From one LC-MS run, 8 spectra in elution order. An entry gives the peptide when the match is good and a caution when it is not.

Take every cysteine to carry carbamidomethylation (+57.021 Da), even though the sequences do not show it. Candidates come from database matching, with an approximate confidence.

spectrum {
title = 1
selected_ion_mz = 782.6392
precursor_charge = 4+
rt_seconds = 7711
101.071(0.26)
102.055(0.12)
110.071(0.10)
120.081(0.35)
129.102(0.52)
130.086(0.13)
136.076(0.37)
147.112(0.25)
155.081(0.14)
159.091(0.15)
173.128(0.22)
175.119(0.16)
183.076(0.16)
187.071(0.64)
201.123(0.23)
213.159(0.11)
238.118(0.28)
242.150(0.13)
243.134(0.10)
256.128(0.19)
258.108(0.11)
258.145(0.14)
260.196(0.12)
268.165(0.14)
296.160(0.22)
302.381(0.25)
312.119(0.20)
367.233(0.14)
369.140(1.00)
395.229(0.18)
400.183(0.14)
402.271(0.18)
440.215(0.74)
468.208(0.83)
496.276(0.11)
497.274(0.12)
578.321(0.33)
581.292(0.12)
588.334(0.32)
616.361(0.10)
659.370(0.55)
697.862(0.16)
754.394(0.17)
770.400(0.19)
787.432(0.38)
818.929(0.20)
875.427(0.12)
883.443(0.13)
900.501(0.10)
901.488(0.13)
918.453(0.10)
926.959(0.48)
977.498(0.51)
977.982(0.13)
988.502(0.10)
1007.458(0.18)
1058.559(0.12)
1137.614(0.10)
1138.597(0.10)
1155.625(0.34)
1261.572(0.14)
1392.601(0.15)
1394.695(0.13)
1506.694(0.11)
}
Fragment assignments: 147.112 is y1 +K, 260.196 is y2 +I, 402.271 is y4 +AA, 588.334 is y6 +AD, 659.370 is y7 +A, 787.432 is y8 +Q, 1155.625 is y12, 578.321 is y12^2, 183.076 is b2 +(pyro)-QA, 312.119 is b3 +E, 369.140 is b4 +G, 468.208 is b5 +V, 581.292 is b6 +L, 129.102 is y1-18, 130.086 is y1-17, 770.400 is y8-17, 1137.614 is y12-18, 155.081 is a2, 440.215 is a5, 173.128 is internal LS-28, 187.071 is internal EG, 201.123 is internal LS, 213.159 is internal VL, 238.118 is internal PGT-18, 242.150 is internal LQ, 256.128 is internal PGT, 258.108 is internal QE, 497.274 is internal PGTLQ, 101.071 is immonium Q, 102.055 is immonium E, 110.071 is immonium H, 136.076 is immonium Y
Peptide matches:
  (pyro)-QAEGVLSSQEYVLSHTEMPGTLQAADAAIK - 99%
Modifications: cyclisation to pyroglutamate on the N-terminus | Calculated monoisotopic mass: 3126.5179 Da

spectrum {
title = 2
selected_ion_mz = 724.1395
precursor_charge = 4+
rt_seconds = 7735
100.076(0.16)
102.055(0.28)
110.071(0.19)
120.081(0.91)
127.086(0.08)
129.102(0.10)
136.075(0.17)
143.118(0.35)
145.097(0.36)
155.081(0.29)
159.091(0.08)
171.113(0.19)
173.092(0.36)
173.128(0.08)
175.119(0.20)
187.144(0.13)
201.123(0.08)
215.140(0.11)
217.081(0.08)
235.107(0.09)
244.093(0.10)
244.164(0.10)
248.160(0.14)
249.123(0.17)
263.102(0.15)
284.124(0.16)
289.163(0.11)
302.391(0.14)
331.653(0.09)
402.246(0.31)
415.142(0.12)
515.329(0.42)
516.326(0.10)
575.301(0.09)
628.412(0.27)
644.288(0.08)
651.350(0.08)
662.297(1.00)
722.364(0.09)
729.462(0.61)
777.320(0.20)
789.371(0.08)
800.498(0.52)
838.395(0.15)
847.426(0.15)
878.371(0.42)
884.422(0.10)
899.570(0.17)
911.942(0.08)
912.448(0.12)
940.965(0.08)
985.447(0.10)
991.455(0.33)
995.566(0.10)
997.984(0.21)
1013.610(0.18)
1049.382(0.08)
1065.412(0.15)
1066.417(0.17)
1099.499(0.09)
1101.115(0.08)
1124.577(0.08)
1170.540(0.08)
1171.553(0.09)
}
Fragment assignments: 175.119 is y1 +R, 289.163 is y2 +N, 402.246 is y3 +L, 515.329 is y4 +L, 628.412 is y5 +L, 729.462 is y6 +T, 800.498 is y7 +A, 899.570 is y8 +V, 1013.610 is y9 +N, 173.092 is b2 +AT, 884.422 is b17^2, 940.965 is b18^2 +I, 997.984 is b19^2 +N, 722.364 is b21^3 +VA, 155.081 is b2-18, 284.124 is b3-18, 145.097 is a2, 187.144 is internal TL-28, 215.140 is internal TL, 217.081 is internal ES, 249.123 is internal FT, 102.055 is immonium E, 110.071 is immonium H, 120.081 is immonium F, 136.075 is immonium Y, 516.326 is y4 13C
Peptide matches:
  ATESGFTPLHIAAHYGNINVATLLLNR - 90%
Modifications: none | Calculated monoisotopic mass: 2892.5246 Da
Another precursor seems to contribute: GLFDEEMNEILTDPSDDTK [z=3] - 171.113 is b2, 248.160 is y2, 662.297 is y6, 777.320 is y7, 878.371 is y8, 991.455 is y9, 1065.412 is b9

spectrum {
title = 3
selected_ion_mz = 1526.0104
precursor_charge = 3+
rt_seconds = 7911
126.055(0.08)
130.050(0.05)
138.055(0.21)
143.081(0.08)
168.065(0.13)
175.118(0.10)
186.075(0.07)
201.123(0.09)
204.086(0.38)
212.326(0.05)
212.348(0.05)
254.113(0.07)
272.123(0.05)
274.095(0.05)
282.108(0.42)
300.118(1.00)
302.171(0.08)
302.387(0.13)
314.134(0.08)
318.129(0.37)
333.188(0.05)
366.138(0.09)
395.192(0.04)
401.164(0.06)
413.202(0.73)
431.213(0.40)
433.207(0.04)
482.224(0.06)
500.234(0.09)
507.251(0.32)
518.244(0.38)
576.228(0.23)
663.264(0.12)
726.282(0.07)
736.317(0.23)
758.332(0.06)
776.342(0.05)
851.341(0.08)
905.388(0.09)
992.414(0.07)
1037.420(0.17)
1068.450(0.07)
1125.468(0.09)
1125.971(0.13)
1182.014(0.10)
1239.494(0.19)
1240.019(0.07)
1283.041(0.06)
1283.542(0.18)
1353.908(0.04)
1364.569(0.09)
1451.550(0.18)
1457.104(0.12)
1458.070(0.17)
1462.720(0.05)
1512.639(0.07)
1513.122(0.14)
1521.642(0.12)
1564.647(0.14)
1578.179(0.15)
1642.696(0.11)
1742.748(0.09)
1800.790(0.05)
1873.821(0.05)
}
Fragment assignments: 175.118 is y1 +R, 333.188 is y3 +SA, 507.251 is y5 +SS, 736.317 is y7 +ND, 851.341 is y8 +D, 1037.420 is y9 +W, 1239.494 is y11 +SD, 1451.550 is y13 +PD, 726.282 is y13^2, 1564.647 is y14 +L, 1068.450 is y18^2, 1125.468 is y19^2 +N, 1182.014 is y20^2 +I, 1283.041 is y22^2 +SD, 1364.569 is y23^2 +Y, 1457.104 is y25^2 +GQ, 130.050 is b1 +(ac)-S, 318.129 is b3 +ST, 431.213 is b4 +L, 518.244 is b5 +S, 1512.639 is y26-17^2, 300.118 is b3-18, 413.202 is b4-18, 500.234 is b5-18, 201.123 is internal LS, 302.171 is internal STL, 314.134 is internal PTD, 401.164 is internal SPTD, 576.228 is internal PTDFD, 663.264 is internal PTDFDS, 1125.971 is y19^2 13C, 1283.542 is y22^2 13C, 1513.122 is y26-17^2 13C
Peptide matches:
  (ac)-SSTLSPTDFDSLEIQGQYSDINNRWDLPDSDWDNDSSSAR - 90%
Modifications: acetylation on the N-terminus | Calculated monoisotopic mass: 4574.9858 Da

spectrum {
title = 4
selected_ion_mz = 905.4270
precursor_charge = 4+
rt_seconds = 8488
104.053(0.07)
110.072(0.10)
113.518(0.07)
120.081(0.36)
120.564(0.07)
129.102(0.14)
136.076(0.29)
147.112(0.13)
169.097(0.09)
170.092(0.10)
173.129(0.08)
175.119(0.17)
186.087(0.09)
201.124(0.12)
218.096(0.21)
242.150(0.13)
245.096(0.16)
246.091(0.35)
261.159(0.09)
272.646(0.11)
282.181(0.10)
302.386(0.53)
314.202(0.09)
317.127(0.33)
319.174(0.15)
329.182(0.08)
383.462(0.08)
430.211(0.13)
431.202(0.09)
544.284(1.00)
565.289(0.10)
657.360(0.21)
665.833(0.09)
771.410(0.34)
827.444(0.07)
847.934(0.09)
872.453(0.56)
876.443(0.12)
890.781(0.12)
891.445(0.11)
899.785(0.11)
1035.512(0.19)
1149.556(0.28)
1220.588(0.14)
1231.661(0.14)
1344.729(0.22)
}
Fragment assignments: 175.119 is y1 +R, 319.174 is y3 +GS, 544.284 is y5 +PQ, 272.646 is y5^2, 657.360 is y6 +L, 329.182 is y6^2, 771.410 is y7 +N, 872.453 is y8 +T, 1035.512 is y9 +Y, 1149.556 is y10 +N, 1220.588 is y11 +A, 246.091 is b2 +NM, 317.127 is b3 +A, 430.211 is b4 +L, 218.096 is a2, 173.129 is internal SL-28, 186.087 is internal AN, 201.124 is internal SL, 242.150 is internal GLA, 261.159 is internal LF, 314.202 is internal SLL, 104.053 is immonium M, 120.081 is immonium F, 136.076 is immonium Y
Peptide matches:
  NMALFEEEM(ox)DTSPMVSSLLSGLANYTNLPQGSR - 45%
  NMALFEEEMDTSPM(ox)VSSLLSGLANYTNLPQGSR - 40%
Same sequence; the site is what is uncertain.
Taxon: Mus musculus

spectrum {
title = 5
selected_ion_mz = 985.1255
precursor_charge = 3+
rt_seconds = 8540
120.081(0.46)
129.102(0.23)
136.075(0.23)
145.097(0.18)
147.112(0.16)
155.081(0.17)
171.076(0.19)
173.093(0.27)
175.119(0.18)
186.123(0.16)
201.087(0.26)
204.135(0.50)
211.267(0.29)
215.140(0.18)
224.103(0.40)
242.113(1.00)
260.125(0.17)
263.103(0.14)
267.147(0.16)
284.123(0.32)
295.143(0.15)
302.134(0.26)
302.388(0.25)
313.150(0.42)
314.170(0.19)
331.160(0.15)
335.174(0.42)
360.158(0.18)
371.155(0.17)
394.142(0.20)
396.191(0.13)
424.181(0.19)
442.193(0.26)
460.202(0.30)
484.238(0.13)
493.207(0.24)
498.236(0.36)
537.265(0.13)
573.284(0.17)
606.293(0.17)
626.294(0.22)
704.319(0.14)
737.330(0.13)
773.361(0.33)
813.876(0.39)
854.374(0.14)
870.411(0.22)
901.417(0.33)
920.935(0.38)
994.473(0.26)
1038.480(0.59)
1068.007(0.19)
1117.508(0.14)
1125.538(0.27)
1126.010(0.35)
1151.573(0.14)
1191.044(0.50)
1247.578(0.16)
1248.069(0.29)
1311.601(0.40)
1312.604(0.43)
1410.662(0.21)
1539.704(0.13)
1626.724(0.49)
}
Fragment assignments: 147.112 is y1 +K, 204.135 is y2 +G, 335.174 is y3 +M, 498.236 is y4 +Y, 626.294 is y5 +Q, 773.361 is y6 +F, 901.417 is y7 +Q, 1038.480 is y8 +H, 1151.573 is y9 +L, 1311.601 is y10 +C, 1410.662 is y11 +V, 1539.704 is y12 +E, 1626.724 is y13 +S, 813.876 is y13^2, 870.411 is y14^2 +I, 920.935 is y15^2 +T, 994.473 is y16^2 +F, 1068.007 is y17^2 +F, 1191.044 is y19^2 +MD, 1247.578 is y20^2 +L, 260.125 is b3 +AST, 331.160 is b4 +A, 460.202 is b5 +E, 573.284 is b6 +L, 704.319 is b7 +M, 129.102 is y1-18, 186.123 is y2-18, 242.113 is b3-18, 313.150 is b4-18, 442.193 is b5-18, 145.097 is internal TA-28, 155.081 is internal TA-18, 173.093 is internal TA, 201.087 is internal AE, 215.140 is internal TI, 263.103 is internal DF, 267.147 is internal FF-28, 284.123 is internal TAE-18, 295.143 is internal FF, 302.134 is internal TAE, 314.170 is internal AEL, 360.158 is internal LMD, 394.142 is internal MDF, 396.191 is internal FFT, 120.081 is immonium F, 136.075 is immonium Y, 1248.069 is y20^2 13C, 1312.604 is y10 13C
Peptide matches:
  ASTAELMDFFTISEVCLHQFQYMGK - 99%
Modifications: only the fixed ones | Calculated monoisotopic mass: 2952.3496 Da

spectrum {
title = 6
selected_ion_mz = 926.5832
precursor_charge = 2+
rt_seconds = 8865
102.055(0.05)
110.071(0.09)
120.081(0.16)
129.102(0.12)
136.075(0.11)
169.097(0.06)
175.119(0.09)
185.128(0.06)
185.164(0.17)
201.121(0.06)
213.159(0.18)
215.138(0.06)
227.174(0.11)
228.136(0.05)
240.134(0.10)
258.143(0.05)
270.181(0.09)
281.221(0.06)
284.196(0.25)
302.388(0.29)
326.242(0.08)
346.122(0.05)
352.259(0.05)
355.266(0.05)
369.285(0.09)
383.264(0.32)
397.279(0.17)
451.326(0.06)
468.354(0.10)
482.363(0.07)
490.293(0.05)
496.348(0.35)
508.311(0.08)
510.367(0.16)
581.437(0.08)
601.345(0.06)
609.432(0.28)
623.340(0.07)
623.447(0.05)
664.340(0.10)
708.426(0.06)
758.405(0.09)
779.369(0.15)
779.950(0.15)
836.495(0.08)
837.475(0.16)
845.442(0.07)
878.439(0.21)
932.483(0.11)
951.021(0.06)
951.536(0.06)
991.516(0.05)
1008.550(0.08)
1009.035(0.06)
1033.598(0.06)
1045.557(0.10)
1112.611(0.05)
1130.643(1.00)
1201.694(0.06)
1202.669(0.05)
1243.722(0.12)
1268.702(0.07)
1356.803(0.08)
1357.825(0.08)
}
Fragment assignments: 623.340 is y5, 1033.598 is y9, 1130.643 is y10 +P, 1243.722 is y11 +L, 1356.803 is y12 +L, 213.159 is b2 +VI, 326.242 is b3 +L, 383.264 is b4 +G, 496.348 is b5 +I, 609.432 is b6 +L, 129.102 is y1-18, 1112.611 is y10-18, 185.164 is a2, 355.266 is a4, 468.354 is a5, 581.437 is a6, 284.196 is internal ILG, 397.279 is internal ILGI, 508.311 is internal PPSIL, 102.055 is immonium E, 120.081 is immonium F, 1357.825 is y12 13C
Peptide matches:
  VILGILLPPSILSLEFK - 99%
Modifications: none | Calculated monoisotopic mass: 1851.1485 Da

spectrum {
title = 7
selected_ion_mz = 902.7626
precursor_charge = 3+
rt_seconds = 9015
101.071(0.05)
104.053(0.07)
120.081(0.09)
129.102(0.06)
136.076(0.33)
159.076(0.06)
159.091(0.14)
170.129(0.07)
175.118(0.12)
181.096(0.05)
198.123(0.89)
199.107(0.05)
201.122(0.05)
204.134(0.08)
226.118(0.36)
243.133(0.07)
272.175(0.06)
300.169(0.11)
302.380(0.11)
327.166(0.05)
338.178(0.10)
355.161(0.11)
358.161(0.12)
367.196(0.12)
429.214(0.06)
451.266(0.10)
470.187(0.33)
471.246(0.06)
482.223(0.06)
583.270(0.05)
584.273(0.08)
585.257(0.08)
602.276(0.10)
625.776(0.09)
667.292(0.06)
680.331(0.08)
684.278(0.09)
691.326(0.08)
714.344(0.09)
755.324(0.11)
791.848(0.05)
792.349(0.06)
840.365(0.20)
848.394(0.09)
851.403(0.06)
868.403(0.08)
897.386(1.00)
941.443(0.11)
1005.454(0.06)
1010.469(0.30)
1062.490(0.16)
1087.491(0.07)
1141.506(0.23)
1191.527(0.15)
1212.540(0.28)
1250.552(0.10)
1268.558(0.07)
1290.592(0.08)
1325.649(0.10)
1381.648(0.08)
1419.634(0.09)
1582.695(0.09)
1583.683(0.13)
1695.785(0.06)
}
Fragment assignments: 175.118 is y1 +R, 338.178 is y2 +Y, 451.266 is y3 +I, 680.331 is y5 +ND, 840.365 is y6 +C, 897.386 is y7 +G, 1010.469 is y8 +L, 1141.506 is y9 +M, 1212.540 is y10 +A, 1325.649 is y11 +I, 159.076 is b2 +SA, 602.276 is b6, 1268.558 is b12, 1381.648 is b13 +L, 584.273 is b6-18, 585.257 is b6-17, 1087.491 is b11-18, 1250.552 is b12-18, 201.122 is internal IS, 104.053 is immonium M, 136.076 is immonium Y
Peptide matches:
  SATDNLISDTSYLIAMLGCNDIYR - 99%
Modifications: only the fixed ones | Calculated monoisotopic mass: 2705.2677 Da

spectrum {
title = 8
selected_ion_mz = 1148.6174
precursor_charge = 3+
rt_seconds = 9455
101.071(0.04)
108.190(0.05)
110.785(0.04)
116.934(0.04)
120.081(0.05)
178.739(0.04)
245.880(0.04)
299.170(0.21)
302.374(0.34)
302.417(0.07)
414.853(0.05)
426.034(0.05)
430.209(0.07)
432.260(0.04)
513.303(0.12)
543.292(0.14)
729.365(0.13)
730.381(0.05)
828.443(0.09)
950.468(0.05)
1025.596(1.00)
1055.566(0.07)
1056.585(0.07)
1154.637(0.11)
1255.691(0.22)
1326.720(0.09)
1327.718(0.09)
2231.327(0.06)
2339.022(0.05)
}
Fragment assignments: 1025.596 is y9, 513.303 is y9^2, 1154.637 is y10 +E, 1255.691 is y11 +T, 1326.720 is y12 +A, 299.170 is b3 +AVQ, 430.209 is b4 +M, 543.292 is b5 +L, 729.365 is b6 +W, 828.443 is b7 +V, 1055.566 is b9 +NL, 101.071 is immonium Q, 120.081 is immonium F, 1056.585 is b9 13C, 1327.718 is y12 13C
Peptide matches:
  AVQMLWVNLIMDTFASLALATEPPTESLLLR - 90%
Modifications: none | Calculated monoisotopic mass: 3442.8244 Da

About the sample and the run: Organisms in this study: Mus musculus and Rattus norvegicus. Sample details: material: brain membrane fraction; treatment: none (input membranes); method: Q Exactive HF-X, HCD top25. The digest was prepared with trypsin. Fragmentation: HCD.